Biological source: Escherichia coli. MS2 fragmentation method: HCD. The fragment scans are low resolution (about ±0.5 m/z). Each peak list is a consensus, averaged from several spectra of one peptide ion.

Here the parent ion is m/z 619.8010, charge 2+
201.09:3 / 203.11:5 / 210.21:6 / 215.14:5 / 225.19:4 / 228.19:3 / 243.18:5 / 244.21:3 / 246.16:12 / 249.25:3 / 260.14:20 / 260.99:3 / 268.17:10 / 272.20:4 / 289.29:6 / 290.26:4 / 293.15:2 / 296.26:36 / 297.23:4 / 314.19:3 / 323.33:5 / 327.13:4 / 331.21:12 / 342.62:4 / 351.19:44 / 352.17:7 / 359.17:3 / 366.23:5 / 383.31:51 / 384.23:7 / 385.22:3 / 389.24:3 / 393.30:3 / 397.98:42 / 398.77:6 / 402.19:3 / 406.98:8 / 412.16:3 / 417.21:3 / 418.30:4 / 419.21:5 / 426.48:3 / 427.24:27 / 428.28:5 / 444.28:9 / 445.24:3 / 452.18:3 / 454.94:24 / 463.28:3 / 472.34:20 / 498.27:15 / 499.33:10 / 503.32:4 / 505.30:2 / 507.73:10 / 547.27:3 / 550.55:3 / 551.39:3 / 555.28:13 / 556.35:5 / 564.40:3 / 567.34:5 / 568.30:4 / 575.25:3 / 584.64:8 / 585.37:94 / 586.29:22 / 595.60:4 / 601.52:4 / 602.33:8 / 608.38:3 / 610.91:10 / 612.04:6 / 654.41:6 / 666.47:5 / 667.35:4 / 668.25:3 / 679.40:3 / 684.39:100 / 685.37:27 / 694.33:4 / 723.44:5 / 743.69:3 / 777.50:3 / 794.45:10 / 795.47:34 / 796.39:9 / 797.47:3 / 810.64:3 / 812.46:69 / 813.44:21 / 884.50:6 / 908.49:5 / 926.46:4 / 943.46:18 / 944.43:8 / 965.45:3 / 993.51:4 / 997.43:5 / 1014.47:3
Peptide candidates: {"E(-18.01)LAMQVSDHAR": "very strong"}
PTMs: cyclisation to pyroglutamate on E1 | Molecular formula: C51H83N17O17S | Theoretical neutral mass: 1237.5874 Da | Intensity explained: 63% | Residues whose order the peaks leave open: E1-L2, A10-R11
Matched peaks:
y2 246.16
y3 383.31
y4 498.27
y5 585.37
y6 684.39
y7 812.46
y7 2+ 406.98
y8 943.46
y8 2+ 472.34
y9 1014.47
y9 2+ 507.73
b2 225.19
b3 296.26
b4 427.24
b5 555.28
b6 654.41
b9 993.51
y2-H2O 228.19
y3-NH3 366.23
y5-H2O 567.34
y7-H2O 794.45
y7-H2O 2+ 397.98
y8-NH3 926.46
b7-H2O 723.44
a3 268.17
parent-H2O 2+ 610.91
y3 isotope 384.23
b4 isotope 428.28
b5 isotope 556.35
y5 isotope 586.29
y6 isotope 685.37
y7 isotope 813.44
y8 isotope 944.43